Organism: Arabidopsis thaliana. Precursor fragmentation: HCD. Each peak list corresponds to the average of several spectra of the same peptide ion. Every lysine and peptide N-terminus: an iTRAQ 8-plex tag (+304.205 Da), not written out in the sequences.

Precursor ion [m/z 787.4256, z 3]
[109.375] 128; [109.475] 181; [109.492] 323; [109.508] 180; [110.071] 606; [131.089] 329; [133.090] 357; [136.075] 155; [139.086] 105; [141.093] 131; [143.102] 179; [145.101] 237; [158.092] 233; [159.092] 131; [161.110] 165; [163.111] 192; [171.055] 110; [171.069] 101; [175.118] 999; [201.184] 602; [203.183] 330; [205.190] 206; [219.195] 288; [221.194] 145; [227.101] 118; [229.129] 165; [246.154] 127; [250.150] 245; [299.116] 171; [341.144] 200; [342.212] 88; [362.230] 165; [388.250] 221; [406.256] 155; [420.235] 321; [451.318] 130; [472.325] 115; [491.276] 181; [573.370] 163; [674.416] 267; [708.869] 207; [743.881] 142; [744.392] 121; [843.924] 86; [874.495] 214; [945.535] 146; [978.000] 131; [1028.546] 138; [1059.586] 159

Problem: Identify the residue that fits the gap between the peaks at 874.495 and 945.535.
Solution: The match is alanine (A): gap 71.040, residue mass 71.037.

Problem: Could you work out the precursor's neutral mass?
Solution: Applying (m/z − 1.00728) × 3 yields 2359.255 Da.

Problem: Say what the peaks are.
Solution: y1+ (175.118) | y2+ (246.154) | y4+ (472.325) | y5+ (573.370) | y6+ (674.416) | y8+ (874.495) | y9+ (945.535) | y10+ (1059.586) | y18++ (978.000) | b1+ (406.256) | b11++ (743.881) | b13++ (843.924) | y1-NH3+ (158.092) | y2-NH3+ (229.129) | y3-NH3+ (342.212) | int(PEN) (341.144) | Imm-W (159.092) | b11++ 13C (744.392)

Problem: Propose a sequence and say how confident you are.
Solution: TWGGRPENVNAAQ(deam)TTLLAR
Confidence: almost certain

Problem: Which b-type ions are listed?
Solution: b1, b11 and b13.